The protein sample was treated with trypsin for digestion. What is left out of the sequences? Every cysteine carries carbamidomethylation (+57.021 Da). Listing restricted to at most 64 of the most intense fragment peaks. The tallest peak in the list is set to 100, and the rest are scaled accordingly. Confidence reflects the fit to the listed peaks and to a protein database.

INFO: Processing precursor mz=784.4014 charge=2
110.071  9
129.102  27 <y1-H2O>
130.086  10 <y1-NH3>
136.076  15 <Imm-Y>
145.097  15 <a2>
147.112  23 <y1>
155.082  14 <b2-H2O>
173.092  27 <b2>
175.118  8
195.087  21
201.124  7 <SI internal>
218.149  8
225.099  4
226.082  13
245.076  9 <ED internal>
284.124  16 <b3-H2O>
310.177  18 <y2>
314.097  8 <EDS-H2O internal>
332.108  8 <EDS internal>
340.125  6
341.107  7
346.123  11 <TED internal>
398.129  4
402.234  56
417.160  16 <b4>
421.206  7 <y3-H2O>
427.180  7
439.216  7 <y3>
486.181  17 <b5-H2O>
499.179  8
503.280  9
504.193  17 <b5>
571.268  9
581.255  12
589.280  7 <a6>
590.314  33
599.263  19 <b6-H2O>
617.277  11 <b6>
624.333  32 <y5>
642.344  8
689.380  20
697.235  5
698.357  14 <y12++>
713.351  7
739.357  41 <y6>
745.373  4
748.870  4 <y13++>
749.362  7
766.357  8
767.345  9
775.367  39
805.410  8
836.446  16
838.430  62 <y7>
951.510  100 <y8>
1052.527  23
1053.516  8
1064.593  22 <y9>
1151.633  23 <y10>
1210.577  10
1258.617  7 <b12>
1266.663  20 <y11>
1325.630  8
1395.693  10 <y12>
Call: ATEDSIIVDGKEYK - 0.90
Modified residues: none | Calculated mass: 1566.7777 Da | Bond coverage: 12 of 13 | Order not shown by the fragments: G10-K11